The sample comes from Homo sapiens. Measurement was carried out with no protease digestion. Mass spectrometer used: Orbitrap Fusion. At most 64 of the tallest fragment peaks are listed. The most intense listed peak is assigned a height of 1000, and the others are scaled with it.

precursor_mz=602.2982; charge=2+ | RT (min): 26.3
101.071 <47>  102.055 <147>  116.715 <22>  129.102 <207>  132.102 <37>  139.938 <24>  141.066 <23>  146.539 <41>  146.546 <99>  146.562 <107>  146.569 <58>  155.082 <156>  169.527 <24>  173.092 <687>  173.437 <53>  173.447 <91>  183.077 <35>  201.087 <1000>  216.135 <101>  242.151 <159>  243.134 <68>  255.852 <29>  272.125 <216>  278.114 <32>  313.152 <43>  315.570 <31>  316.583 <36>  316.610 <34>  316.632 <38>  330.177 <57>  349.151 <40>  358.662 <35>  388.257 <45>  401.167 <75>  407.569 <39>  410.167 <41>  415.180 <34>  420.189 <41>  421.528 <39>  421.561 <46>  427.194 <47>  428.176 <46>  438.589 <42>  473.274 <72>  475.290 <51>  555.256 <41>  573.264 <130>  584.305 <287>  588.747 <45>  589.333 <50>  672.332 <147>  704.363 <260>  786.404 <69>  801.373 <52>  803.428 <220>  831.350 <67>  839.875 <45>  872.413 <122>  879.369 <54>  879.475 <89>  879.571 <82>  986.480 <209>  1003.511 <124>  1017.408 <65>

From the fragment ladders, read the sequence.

Neutral precursor mass: 1202.582 Da, from m/z 602.2982 at charge 2+.

We read the y series from the C-terminus, starting from water plus a proton (19.018):
y1 132.102: +113.084 = L/I
y3 388.257: +256.155 = tentatively K + Q, order unknown
y4 475.290: +87.033 = S
y5 589.333: +114.043 = N
y6 704.363: +115.030 = D
y7 803.428: +99.065 = V
y9 1003.511: +200.083 = tentatively A + E, order unknown
Intact peptide (MH+) less the final y ion: 200.08 = tentatively A + E, or C + P, order unknown

b series, reading in from the N-terminus, initial value a proton (1.007):
b2 201.087: +200.080 = tentatively A + E, or C + P, order unknown
b3 272.125: +71.038 = A
b4 401.167: +129.042 = E

Sequence with mass gaps: (200.080 Da)AEVDNS(256.155 Da)L. L stands for leucine or isoleucine, which have the same mass.

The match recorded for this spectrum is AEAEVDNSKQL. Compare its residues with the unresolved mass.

AE accounts for the 200.080 gap (calc. 200.080).
KQ accounts for the 256.155 gap (calc. 256.154).
Its calculated mass is 1202.578 Da, and the precursor gives 1202.582.

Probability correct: 0.99
Peak labels: imm(Q) 101.071; imm(E) 102.055; y1 132.102; a2 173.092; b2-H2O 183.077; b2 201.087; SK internal 216.135; y2-H2O 242.151; y2-NH3 243.134; b3 272.125; NSK internal 330.177; y3 388.257; b4 401.167; y4 475.290; y5 589.333; y6 704.363; y7-NH3 786.404; y7 803.428; y9-NH3 986.480; y9 1003.511